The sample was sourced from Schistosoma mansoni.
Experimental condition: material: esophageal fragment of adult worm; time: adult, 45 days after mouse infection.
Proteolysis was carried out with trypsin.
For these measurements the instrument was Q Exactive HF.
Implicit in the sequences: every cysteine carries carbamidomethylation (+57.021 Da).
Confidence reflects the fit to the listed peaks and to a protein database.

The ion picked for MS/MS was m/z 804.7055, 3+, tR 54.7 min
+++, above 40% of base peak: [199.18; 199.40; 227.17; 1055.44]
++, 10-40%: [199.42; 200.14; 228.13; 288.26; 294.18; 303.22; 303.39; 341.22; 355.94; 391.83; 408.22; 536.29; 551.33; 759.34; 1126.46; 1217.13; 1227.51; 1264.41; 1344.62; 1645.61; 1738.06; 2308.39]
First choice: IINLQNDCTLTASSDN[Deamidated]DGANFK, probability 80%; else something else, probability 20%
Peak identities: {"a2": 199.18, "IN-CO internal": 200.14, "b2": 227.17, "IN internal": 228.13, "y2": 294.18, "b3": 341.22, "y3": 408.22, "y5": 536.29, "y10": 1055.44, "y11": 1126.46, "y12": 1227.51}